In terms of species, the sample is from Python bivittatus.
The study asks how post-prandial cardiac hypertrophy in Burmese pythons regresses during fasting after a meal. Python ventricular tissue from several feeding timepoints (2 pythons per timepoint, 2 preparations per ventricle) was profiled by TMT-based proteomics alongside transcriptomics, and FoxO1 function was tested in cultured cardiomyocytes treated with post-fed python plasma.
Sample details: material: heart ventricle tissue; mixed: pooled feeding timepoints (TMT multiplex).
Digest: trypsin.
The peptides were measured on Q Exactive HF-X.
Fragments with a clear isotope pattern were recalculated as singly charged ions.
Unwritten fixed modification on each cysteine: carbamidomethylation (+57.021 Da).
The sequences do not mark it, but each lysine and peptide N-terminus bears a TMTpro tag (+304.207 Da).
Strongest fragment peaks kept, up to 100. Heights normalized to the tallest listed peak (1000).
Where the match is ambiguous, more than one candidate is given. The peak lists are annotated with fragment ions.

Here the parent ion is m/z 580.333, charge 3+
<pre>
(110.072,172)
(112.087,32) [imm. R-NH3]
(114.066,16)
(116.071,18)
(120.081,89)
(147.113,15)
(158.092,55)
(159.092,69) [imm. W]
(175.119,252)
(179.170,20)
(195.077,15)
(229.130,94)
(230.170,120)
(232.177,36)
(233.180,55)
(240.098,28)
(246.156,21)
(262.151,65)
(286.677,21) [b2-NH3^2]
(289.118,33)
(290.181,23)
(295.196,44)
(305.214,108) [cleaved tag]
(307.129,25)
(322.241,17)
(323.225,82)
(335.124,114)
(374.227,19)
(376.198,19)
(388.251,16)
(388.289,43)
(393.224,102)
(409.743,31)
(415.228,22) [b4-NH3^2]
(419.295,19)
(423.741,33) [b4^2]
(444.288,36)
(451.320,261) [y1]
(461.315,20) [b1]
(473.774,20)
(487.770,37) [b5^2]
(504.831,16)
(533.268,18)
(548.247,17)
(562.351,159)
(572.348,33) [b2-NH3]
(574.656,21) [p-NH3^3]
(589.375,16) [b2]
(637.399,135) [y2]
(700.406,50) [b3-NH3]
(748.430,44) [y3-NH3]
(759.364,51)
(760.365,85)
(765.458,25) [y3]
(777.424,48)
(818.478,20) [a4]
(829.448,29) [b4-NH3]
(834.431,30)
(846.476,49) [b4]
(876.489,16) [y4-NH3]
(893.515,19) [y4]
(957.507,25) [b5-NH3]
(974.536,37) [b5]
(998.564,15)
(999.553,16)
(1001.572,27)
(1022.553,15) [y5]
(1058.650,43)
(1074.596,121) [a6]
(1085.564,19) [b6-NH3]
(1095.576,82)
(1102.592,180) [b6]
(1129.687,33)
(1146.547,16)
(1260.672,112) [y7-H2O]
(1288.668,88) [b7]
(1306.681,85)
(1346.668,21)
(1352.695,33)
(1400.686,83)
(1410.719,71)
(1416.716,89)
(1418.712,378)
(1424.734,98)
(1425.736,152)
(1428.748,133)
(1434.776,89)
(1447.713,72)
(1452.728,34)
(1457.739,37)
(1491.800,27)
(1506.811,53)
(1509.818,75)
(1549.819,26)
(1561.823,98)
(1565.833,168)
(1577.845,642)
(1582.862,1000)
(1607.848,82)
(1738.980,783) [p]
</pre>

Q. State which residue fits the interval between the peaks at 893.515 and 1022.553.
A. Between the peaks lies a gap of 129.038, matching glutamate (E), for which the residue mass is 129.043.

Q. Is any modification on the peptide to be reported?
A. No modification to report.

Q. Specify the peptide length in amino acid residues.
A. Residues: 8.

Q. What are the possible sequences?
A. RQQEQQWK
Est. probability: 99%

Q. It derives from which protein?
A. Cytochrome c oxidase assembly protein COX11, mitochondrial (LOC103048849, A0A9F2WBI0), residues 51 to 58.

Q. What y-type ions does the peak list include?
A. y1, y2, y3, y4 and y5.

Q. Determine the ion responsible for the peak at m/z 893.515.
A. That's y4 at m/z 893.515, in other words the last 4 residues (QQWK), charge 1+.

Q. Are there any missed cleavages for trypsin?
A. Missed cleavages: 1; C-terminal to R1.